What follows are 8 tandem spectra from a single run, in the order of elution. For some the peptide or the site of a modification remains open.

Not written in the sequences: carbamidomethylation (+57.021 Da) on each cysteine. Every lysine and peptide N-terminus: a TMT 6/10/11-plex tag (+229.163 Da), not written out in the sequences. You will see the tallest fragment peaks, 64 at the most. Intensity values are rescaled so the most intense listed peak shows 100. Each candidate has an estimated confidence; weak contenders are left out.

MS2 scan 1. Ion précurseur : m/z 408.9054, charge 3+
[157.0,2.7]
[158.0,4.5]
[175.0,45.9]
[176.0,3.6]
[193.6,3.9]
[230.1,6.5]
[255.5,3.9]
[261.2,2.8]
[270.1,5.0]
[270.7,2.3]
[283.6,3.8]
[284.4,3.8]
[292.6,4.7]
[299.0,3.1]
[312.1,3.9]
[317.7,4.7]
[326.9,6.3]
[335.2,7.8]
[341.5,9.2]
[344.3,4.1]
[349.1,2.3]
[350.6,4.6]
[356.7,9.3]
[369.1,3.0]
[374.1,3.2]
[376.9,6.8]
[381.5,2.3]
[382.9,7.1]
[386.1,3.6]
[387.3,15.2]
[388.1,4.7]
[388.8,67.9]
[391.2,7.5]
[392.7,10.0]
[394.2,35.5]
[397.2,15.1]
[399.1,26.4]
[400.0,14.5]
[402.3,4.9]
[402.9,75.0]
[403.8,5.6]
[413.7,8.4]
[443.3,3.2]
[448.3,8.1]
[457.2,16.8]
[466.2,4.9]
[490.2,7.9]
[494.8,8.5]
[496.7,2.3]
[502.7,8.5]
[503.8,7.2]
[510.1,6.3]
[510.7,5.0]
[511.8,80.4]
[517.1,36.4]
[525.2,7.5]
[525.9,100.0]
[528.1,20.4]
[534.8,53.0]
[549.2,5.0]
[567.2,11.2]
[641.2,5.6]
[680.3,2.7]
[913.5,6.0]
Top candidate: RPTIESHR
Certainty: 99%
PTMs: only the fixed ones
Intensity explained: 39%
Bonds covered: 6 of 7
Measured neutral mass: 1223.694 Da
Residues whose order the peaks leave open: P2-T3
Peak identities:
* 175.0 = y1 +R
* 312.1 = y2 +H
* 399.1 = y3 +S
* 528.1 = y4 +E
* 641.2 = y5 +I
* 386.1 = b1 +R
* 413.7 = b5(2+)
* 913.5 = b6 +S
* 457.2 = b6(2+)
* 525.9 = b7(2+) +H
* 158.0 = y1-17
* 466.2 = b2-17
* 567.2 = b3-17
* 448.3 = b6-18(2+)
* 402.9 = prec-18(3+)

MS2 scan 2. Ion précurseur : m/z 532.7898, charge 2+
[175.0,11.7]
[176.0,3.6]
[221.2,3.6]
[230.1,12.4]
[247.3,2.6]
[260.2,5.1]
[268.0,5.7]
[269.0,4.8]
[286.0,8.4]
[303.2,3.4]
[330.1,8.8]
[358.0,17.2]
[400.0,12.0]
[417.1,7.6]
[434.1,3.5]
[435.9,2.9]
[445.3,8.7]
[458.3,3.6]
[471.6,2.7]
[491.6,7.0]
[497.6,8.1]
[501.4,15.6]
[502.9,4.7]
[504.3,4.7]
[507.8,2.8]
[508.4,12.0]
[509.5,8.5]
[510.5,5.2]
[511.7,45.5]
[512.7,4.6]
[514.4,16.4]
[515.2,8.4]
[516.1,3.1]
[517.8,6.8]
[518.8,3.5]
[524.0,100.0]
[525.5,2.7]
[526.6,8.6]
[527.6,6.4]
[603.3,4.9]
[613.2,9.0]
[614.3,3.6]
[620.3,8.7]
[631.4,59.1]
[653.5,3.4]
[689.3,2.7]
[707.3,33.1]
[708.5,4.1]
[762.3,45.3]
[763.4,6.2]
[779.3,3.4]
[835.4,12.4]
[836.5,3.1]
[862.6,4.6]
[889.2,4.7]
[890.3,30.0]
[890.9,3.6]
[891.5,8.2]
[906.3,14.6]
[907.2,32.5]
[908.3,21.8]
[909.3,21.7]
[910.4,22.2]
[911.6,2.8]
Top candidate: QSSVMQR
Certainty: 90%
PTMs: only the fixed ones
Intensity explained: 50%
Bonds covered: 5 of 6
Measured neutral mass: 1063.565 Da
Residues whose order the peaks leave open: S3-V4
Peak identities:
* 175.0 = y1 +R
* 303.2 = y2 +Q
* 434.1 = y3 +M
* 620.3 = y5 +SV
* 707.3 = y6 +S
* 358.0 = b1 +Q
* 445.3 = b2 +S
* 631.4 = b4 +SV
* 762.3 = b5 +M
* 890.3 = b6 +Q
* 286.0 = y2-17
* 689.3 = y6-18
* 514.4 = b3-18
* 613.2 = b4-18
* 330.1 = a1
* 504.3 = a3
* 524.0 = prec-18(2+)
* 708.5 = y6 13C
* 763.4 = b5 13C

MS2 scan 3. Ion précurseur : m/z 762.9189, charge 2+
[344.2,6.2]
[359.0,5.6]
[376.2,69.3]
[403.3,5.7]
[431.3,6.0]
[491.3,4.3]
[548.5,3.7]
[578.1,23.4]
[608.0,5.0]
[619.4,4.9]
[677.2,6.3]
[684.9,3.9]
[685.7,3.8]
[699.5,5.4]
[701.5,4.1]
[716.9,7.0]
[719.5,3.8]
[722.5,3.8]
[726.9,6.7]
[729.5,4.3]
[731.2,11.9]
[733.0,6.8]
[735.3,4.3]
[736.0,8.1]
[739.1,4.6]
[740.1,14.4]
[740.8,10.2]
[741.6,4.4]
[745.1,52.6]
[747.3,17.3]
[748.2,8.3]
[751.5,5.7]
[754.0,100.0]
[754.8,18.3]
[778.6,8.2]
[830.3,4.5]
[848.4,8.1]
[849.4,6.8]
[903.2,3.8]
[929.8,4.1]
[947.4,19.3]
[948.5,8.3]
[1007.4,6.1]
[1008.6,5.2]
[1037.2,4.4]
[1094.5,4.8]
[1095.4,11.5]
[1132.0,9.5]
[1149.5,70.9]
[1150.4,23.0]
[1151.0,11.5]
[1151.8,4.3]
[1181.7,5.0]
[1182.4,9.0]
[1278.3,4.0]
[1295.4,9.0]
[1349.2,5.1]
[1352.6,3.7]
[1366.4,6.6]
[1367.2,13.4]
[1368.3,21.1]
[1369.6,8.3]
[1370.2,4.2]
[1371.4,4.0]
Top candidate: NSSTQTVSDK
Certainty: 99%
PTMs: only the fixed ones
Intensity explained: 52%
Bonds covered: 8 of 9
Measured neutral mass: 1523.823 Da
Residues whose order the peaks leave open: S3-T4
Peak identities:
* 376.2 = y1 +K
* 491.3 = y2 +D
* 578.1 = y3 +S
* 677.2 = y4 +V
* 1094.5 = y8
* 1181.7 = y9 +S
* 344.2 = b1 +N
* 431.3 = b2 +S
* 619.4 = b4 +ST
* 747.3 = b5 +Q
* 848.4 = b6 +T
* 947.4 = b7 +V
* 1149.5 = b9 +SD
* 830.3 = b6-18
* 403.3 = a2
* 754.0 = prec-18(2+)
* 748.2 = b5 13C
* 948.5 = b7 13C
* 1150.4 = b9 13C

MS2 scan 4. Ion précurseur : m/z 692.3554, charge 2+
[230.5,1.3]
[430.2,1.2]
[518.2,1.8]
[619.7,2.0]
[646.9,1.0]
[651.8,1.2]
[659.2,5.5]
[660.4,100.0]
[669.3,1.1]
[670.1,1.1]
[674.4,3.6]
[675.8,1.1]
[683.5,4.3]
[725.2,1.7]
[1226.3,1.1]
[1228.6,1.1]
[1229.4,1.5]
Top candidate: AENDM[Oxidation]AMK
Certainty: 45%
Also possible: AENDMAM[Oxidation]K, 45%
The site of the modification is ambiguous.
Measured neutral mass: 1382.696 Da
Peak identities (best match):
* 430.2 = b2 +AE
* 659.2 = b4 +ND

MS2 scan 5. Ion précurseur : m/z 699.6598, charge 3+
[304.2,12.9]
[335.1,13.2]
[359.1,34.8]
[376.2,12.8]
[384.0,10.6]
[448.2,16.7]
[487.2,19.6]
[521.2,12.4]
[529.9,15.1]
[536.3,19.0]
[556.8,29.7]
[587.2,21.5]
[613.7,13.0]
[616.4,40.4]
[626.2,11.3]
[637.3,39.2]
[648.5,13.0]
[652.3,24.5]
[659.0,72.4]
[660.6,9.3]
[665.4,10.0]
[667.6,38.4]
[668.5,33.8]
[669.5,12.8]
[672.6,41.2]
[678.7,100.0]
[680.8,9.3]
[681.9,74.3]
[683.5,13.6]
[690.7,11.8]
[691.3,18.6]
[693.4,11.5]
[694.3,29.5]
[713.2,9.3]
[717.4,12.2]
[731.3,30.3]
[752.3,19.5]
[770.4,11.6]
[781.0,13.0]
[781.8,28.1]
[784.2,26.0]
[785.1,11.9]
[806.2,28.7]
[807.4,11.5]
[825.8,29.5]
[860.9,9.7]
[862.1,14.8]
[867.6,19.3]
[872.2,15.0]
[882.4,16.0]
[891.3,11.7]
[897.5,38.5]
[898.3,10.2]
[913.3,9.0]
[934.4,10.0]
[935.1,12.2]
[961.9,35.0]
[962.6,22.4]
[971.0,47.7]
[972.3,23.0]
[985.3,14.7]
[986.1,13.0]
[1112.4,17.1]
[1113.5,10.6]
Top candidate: GPELSAQEQM[Oxidation]EGM[Oxidation]LCR
Certainty: 90%
PTMs: oxidation on M10 and oxidation on M13
Intensity explained: 13%
Bonds covered: 7 of 15
Measured neutral mass: 2095.958 Da
Residues whose order the peaks leave open: G1-L4, S5-E8, Q9-M10, G12-M13
Peak identities:
* 335.1 = y2 +CR
* 448.2 = y3 +L
* 652.3 = y5 +GM[Oxidation]
* 626.2 = b4
* 521.2 = b8(2+)
* 659.0 = b10(2+) +QM[Oxidation]
* 961.9 = b15(2+)

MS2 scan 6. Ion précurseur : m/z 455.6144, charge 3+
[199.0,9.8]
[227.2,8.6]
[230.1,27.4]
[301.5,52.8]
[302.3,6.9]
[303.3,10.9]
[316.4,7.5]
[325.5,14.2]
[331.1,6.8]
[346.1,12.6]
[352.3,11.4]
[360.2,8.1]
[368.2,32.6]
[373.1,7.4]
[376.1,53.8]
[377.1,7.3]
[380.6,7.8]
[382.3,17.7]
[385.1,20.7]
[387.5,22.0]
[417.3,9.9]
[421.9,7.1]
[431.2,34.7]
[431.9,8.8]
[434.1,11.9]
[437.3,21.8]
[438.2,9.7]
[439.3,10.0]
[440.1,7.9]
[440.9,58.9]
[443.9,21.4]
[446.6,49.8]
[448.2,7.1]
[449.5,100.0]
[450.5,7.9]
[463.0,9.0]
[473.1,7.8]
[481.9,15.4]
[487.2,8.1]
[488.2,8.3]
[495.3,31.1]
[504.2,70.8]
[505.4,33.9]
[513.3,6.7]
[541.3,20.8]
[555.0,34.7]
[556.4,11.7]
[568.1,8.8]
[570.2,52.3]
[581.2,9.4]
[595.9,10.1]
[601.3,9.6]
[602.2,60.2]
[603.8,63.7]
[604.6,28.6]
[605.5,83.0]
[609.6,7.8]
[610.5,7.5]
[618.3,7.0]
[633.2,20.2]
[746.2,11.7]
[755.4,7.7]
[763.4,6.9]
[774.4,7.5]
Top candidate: RYTLPEK
Certainty: 85%
PTMs: only the fixed ones
Intensity explained: 25%
Bonds covered: 3 of 6
Measured neutral mass: 1363.821 Da
Residues whose order the peaks leave open: R1-L4
Peak identities:
* 376.1 = y1 +K
* 602.2 = y3 +PE
* 763.4 = b4
* 382.3 = b4(2+)
* 431.2 = b5(2+) +P
* 495.3 = b6(2+) +E
* 488.2 = y2-17
* 633.2 = b3-17
* 373.1 = b4-18(2+)
* 449.5 = prec-18(3+)
* 377.1 = y1 13C

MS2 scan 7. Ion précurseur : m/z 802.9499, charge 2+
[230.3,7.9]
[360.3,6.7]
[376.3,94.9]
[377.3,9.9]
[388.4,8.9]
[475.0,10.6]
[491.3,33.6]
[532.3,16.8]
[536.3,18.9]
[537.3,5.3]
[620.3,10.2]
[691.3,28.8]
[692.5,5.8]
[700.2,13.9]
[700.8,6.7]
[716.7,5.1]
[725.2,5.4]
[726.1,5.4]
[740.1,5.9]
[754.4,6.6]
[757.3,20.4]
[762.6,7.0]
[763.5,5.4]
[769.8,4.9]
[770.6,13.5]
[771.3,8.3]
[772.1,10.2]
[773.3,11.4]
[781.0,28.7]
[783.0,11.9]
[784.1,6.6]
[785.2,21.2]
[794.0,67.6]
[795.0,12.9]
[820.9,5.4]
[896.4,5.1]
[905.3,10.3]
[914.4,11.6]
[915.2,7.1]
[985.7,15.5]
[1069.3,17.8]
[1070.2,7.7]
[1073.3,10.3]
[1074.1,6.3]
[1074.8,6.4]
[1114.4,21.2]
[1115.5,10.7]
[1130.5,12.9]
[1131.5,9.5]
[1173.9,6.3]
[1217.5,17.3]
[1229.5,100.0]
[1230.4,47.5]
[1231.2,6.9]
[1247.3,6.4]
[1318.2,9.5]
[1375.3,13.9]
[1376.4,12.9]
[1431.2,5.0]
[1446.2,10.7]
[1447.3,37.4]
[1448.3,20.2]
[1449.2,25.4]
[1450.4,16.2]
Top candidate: GTSGPATLAEDK
Certainty: 99%
PTMs: only the fixed ones
Intensity explained: 56%
Bonds covered: 8 of 11
Measured neutral mass: 1603.885 Da
Residues whose order the peaks leave open: G1-T2, P5-A6, T7-L8
Peak identities:
* 376.3 = y1 +K
* 491.3 = y2 +D
* 620.3 = y3 +E
* 691.3 = y4 +A
* 905.3 = y6 +TL
* 1130.5 = y9 +GPA
* 1217.5 = y10 +S
* 388.4 = b2 +GT
* 475.0 = b3 +S
* 532.3 = b4 +G
* 700.2 = b6 +PA
* 914.4 = b8 +TL
* 985.7 = b9 +A
* 1114.4 = b10 +E
* 1229.5 = b11 +D
* 896.4 = b8-18
* 360.3 = a2
* 794.0 = prec-18(2+)
* 377.3 = y1 13C
* 692.5 = y4 13C
* 915.2 = b8 13C
* 1115.5 = b10 13C
* 1131.5 = y9 13C
* 1230.4 = b11 13C

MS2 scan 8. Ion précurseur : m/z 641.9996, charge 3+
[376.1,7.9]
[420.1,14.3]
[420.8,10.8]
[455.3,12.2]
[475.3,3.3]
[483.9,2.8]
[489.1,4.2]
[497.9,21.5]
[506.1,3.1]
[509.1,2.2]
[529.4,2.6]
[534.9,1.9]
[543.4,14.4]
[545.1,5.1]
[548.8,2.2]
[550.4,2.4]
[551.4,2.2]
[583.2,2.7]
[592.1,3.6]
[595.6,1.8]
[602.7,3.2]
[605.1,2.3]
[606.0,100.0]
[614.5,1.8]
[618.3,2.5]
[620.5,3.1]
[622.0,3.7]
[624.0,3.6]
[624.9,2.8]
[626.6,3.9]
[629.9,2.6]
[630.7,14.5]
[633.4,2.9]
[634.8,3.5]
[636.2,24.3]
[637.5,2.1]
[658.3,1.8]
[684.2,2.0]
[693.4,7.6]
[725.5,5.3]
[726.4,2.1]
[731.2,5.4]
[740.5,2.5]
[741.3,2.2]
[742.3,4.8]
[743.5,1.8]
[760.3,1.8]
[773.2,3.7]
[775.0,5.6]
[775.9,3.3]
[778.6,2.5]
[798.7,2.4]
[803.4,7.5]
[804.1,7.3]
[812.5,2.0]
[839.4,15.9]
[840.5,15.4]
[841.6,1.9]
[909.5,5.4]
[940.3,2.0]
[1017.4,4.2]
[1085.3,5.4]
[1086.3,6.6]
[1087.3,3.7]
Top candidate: LYSSGSCTPPGLVGGSR
Certainty: 90%
PTMs: only the fixed ones
Intensity explained: 22%
Bonds covered: 5 of 16
Measured neutral mass: 1922.977 Da
Residues whose order the peaks leave open: L1-Y2, S3-T8, P10-L12, G14-R17
Peak identities:
* 376.1 = y4
* 475.3 = y5 +V
* 742.3 = y8 +PGL
* 839.4 = y9 +P
* 420.1 = y9(2+)
* 506.1 = b2 +LY
* 1085.3 = b8
* 543.4 = b8(2+)
* 636.2 = prec-18(3+)
* 743.5 = y8 13C

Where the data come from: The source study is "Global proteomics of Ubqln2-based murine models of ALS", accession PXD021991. The study's record names Homo sapiens and Mus musculus. Conditions of this sample: material: hippocampus; tmt channels: Ubqln2 knockout and wild type littermates mixed; method: TMT10-plex SPS-MS3, Orbitrap Fusion; fraction: 11. The proteins were cleaved with trypsin. Fragment ions were generated by CID. Fragment m/z values are accurate only to about 0.5.